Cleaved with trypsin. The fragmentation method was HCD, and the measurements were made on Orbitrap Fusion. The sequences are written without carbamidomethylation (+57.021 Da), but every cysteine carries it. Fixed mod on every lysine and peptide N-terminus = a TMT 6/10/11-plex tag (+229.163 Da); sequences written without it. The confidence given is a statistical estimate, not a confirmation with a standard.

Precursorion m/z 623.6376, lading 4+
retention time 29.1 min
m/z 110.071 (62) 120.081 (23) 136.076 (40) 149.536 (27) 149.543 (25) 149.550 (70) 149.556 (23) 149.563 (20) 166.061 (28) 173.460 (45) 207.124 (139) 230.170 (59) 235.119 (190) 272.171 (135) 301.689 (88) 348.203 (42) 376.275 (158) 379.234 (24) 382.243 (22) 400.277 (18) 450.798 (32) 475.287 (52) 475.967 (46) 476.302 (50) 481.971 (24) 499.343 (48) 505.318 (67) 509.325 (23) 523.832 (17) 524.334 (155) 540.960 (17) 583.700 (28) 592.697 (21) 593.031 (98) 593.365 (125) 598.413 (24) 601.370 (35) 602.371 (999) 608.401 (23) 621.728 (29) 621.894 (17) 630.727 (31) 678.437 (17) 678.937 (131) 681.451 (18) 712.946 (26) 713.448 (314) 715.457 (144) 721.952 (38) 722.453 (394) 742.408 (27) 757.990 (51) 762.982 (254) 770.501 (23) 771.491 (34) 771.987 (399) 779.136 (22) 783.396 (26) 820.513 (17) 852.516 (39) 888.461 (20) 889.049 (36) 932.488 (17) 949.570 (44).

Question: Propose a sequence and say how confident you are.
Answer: LAEKFPVISVPHLPEK
Match confidence: 0.99

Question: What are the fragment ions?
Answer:
m/z 110.07: imm(H)
m/z 120.08: imm(F)
m/z 207.12: PH-CO internal
m/z 230.17: whole tag
m/z 235.12: PH internal
m/z 301.69: y3^2+
m/z 348.20: PHL internal
m/z 376.28: y1
m/z 450.80: b4^2+
m/z 475.29: y6^2+
m/z 505.32: y2
m/z 524.33: b5^2+
m/z 593.03: b12^3+
m/z 593.37: PVISVP internal
m/z 602.37: y3
m/z 630.73: b13^3+
m/z 678.94: b8^2+
m/z 713.45: b9-H2O^2+
m/z 715.46: y4
m/z 722.45: b9^2+
m/z 762.98: b10-H2O^2+
m/z 771.99: b10^2+
m/z 820.51: b11^2+
m/z 852.52: y5
m/z 889.05: b12^2+
m/z 949.57: y6

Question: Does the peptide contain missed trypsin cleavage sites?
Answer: 1: after K4.

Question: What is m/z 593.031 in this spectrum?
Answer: The signal at m/z 593.031 corresponds to b12^3+, namely the first 12 residues (LAEKFPVISVPH), charge 3+.

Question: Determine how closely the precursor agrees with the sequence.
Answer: +1.2 ppm, based on a calculated m/z of 623.6368.